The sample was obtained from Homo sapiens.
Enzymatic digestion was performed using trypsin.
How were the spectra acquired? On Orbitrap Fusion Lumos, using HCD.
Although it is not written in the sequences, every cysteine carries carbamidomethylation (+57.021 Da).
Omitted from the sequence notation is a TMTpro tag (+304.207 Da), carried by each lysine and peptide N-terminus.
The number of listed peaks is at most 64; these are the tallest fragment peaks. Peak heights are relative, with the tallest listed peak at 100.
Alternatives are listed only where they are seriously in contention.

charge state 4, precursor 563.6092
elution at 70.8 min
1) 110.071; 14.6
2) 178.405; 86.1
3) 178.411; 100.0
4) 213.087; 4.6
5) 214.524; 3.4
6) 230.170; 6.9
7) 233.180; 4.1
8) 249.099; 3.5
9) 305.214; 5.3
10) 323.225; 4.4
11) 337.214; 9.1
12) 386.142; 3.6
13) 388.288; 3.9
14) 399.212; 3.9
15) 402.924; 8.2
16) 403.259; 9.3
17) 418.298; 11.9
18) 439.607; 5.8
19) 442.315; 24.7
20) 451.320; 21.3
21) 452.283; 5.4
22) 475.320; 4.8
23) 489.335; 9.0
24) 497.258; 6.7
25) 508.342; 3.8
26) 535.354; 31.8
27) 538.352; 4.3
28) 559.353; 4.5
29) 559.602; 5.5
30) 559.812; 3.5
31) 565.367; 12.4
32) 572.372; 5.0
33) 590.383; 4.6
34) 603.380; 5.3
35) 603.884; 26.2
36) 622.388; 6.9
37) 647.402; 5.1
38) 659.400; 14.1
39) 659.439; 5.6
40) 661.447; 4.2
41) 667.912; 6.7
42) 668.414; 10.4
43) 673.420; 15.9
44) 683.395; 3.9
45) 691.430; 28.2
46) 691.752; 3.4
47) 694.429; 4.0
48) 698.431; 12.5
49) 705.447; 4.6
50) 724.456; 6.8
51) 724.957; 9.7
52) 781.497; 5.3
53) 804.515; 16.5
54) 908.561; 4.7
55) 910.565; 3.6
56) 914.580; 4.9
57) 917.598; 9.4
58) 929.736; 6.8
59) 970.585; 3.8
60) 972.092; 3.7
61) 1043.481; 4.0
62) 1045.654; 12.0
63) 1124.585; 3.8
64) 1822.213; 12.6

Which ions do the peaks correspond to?
451.320 [y1]; 442.315 [y2 2+]; 535.354 [y3 2+]; 603.884 [y4 2+]; 402.924 [y4 3+]; 667.912 [y5 2+]; 724.456 [y6 2+]; 418.298 [b1]; 489.335 [b2]; 590.383 [b3]; 691.430 [b4]; 804.515 [b5]; 917.598 [b6]; 1045.654 [b7]; 659.400 [y5-NH3 2+]; 908.561 [y10-H2O 2+]; 572.372 [b3-H2O]; 673.420 [b4-H2O]; 559.353 [precursor-NH3 4+]; 110.071 [immonium H]; 305.214 [cleaved tag]; 403.259 [y4 3+ isotope]; 559.602 [precursor-NH3 4+ isotope]; 668.414 [y5 2+ isotope]; 724.957 [y6 2+ isotope]

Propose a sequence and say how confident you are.
LATTILQHWKK, probability 99%

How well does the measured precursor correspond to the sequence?
The mass error is +1.9 ppm, as the calculated m/z is 563.6081.